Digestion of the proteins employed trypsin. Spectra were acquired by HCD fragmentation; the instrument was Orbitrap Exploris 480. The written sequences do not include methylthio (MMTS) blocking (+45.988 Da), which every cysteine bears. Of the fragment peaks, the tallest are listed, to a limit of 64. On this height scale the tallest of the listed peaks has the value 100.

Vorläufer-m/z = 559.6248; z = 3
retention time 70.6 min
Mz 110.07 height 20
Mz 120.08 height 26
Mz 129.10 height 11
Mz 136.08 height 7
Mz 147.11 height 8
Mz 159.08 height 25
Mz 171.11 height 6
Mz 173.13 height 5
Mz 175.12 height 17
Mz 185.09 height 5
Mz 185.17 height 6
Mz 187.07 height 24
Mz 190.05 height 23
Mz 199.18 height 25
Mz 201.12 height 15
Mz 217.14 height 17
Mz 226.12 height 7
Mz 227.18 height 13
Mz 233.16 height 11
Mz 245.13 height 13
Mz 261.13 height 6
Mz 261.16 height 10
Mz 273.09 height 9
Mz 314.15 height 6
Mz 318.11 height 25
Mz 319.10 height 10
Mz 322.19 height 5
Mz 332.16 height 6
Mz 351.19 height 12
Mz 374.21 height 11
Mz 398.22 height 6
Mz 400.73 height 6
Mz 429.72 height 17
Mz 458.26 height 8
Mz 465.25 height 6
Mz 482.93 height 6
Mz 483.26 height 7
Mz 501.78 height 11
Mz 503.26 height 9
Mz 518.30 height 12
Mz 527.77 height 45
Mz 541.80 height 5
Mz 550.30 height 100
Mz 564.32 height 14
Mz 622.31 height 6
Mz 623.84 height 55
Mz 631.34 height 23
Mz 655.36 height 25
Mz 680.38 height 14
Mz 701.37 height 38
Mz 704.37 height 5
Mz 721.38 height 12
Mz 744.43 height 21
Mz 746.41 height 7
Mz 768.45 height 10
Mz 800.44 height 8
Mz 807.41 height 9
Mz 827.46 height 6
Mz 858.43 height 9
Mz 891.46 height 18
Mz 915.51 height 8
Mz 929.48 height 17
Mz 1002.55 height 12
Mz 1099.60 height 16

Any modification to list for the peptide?
No, there is none to report.

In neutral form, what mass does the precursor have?
That works out to 1675.853 Da: (m/z − 1.00728) × 3.

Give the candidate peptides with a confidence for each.
1) DAMLFPSFIHSQKR | 99%

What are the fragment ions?
175.12 is y1; 518.30 is y4; 655.36 is y5; 768.45 is y6; 915.51 is y7; 458.26 is y7(2+); 1002.55 is y8; 501.78 is y8(2+); 1099.60 is y9; 550.30 is y9(2+); 623.84 is y10(2+); 680.38 is y11(2+); 187.07 is b2; 318.11 is b3; 159.08 is a2; 185.09 is int(PS); 217.14 is int(ML-28); 233.16 is int(LF-28); 245.13 is int(ML); 261.16 is int(LF); 314.15 is int(FPS-18); 332.16 is int(FPS); 398.22 is int(FIH); 110.07 is imm(H); 120.08 is imm(F)

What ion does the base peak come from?
It is y9(2+) at m/z 550.30: the last 9 residues (PSFIHSQKR), charge 2+.